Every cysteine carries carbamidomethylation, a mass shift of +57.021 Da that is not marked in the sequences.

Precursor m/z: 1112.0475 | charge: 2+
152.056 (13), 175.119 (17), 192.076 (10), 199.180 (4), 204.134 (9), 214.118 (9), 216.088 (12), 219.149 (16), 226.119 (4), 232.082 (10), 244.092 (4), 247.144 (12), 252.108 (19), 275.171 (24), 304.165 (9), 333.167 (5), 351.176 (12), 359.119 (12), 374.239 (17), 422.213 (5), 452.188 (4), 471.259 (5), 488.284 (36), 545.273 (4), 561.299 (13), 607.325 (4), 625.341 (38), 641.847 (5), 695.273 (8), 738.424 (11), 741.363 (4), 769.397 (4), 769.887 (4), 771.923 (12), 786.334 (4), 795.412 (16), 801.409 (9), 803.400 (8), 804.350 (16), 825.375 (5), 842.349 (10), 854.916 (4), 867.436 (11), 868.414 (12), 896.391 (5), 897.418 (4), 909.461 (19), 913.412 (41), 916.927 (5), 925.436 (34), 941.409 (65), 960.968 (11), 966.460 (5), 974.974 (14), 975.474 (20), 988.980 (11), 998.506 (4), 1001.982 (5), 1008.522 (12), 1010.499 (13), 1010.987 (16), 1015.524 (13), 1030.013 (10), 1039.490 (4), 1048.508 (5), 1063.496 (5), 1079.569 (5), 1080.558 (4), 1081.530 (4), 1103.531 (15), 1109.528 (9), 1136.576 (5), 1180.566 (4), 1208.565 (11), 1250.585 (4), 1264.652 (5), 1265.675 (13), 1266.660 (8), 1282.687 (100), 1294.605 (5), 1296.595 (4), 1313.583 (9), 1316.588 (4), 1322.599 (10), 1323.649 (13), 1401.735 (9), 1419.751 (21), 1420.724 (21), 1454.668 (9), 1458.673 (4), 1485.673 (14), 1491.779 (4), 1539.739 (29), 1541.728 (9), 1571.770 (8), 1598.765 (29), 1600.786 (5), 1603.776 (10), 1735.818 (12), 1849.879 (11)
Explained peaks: {"y2 +GK": 204.134, "y3 +A": 275.171, "y4 +V": 374.239, "y5 +N": 488.284, "y6 +H": 625.341, "y7 +L": 738.424, "y9 +NY": 1015.524, "y12 +PAV": 1282.687, "y12^2": 641.847, "y13 +H": 1419.751, "y16^2 +DQA": 867.436, "y19^2 +GAD": 988.980, "b2 +VF": 247.144, "b3 +G": 304.165, "b8": 804.350, "b9 +H": 941.409, "b12 +PAV": 1208.565, "b13 +N": 1322.599, "b14 +Y": 1485.673, "b15 +L": 1598.765, "b16 +H": 1735.818, "b16^2": 868.414, "b17^2 +N": 925.436, "b18^2 +V": 974.974, "y5-NH3": 471.259, "y9-NH3": 998.506, "y15-NH3^2": 801.409, "b8-H2O": 786.334, "b17-NH3^2": 916.927, "b18-NH3^2": 966.460, "a2": 219.149, "a9": 913.412, "a12": 1180.566, "prec-NH3^2": 1103.531, "internal VN": 214.118, "internal DQ": 244.092, "internal HN": 252.108, "internal HNV": 351.176, "internal DDQ": 359.119, "internal HNVA": 422.213, "internal DQAH": 452.188, "internal PAVNY": 545.273, "b18^2 13C": 975.474}
Hits:
1. VFGADDQAHPAVNYLHNVAGK | 99%
PTMs: none
Molecular formula: C99H147N29O30
Mass error: -2.9 ppm
Intensity explained: 60%
Backbone bonds with an ion: 13 of 20
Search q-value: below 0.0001
Species: Ruegeria pomeroyi
Precursor neutral mass: 2222.080 Da
Order not fixed by the main ion series: V1-F2, A4-D5, D6-A8, P10-V12, G20-K21

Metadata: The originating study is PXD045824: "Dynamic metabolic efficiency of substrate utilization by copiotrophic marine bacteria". Species listed for the study: Alteromonas macleodii and Ruegeria pomeroyi DSS-3. Sample conditions: strain: DSS-3; material: cells; medium: glucose + acetate. Protein digestion was performed with trypsin. The data come from Orbitrap Fusion.